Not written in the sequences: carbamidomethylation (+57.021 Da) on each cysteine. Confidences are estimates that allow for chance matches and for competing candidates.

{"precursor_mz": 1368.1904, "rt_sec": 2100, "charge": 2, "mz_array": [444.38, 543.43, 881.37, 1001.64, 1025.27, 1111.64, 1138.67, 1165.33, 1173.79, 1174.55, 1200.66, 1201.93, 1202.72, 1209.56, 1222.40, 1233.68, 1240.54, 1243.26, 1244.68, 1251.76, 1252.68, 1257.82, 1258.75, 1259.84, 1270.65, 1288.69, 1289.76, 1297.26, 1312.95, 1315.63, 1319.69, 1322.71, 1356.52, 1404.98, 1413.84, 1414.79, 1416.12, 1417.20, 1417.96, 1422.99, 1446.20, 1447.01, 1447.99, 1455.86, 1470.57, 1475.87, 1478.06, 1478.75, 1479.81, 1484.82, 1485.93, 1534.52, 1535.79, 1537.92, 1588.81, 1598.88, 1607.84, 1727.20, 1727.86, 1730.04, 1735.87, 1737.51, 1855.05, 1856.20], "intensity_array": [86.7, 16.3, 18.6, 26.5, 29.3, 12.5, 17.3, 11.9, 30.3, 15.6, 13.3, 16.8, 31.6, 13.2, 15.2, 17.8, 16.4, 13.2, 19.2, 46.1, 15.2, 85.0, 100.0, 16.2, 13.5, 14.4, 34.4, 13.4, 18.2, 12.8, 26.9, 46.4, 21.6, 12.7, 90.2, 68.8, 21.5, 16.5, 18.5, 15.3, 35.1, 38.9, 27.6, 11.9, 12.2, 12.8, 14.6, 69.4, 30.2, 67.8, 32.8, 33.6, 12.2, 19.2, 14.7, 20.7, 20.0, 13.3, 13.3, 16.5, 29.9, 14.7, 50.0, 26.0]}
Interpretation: YILYDGGVEQLAGVEQNDLDVPVTK
Confidence: 90%
Elemental formula: C122H191N29O42; Precursor error: -1.4 ppm; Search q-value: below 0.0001; Measured neutral mass: 2734.366 Da; Order taken from the database: Y1-L3, Y4-V8, E9-Q10, G13-V14, N17-D20, P22-K25
Explained peaks:
444.38,y4+
543.43,y5+
881.37,b8+
1111.64,y10-NH3+
1138.67,b10+
1173.79,y22++
1233.68,b11-H2O+
1251.76,b11+
1252.68,b11+ 13C
1257.82,y11+
1322.71,b12+
1413.84,y13+
1414.79,y13+ 13C
1478.75,b14+
1479.81,b14+ 13C
1484.82,y14+
1485.93,y14+ 13C
1607.84,b15+
1735.87,b16+
1855.05,y17+
1856.20,y17+ 13C

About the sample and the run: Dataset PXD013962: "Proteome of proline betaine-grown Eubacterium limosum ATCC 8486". Sample organism: Eubacterium limosum. The sample: strain: ATCC 8486; material: cells; medium: defined medium with 50 mM proline betaine; treatment: growth substrate proline betaine. Digestion enzyme: trypsin. Which instrument? Orbitrap Fusion. Fragment tolerance: 0.5 m/z.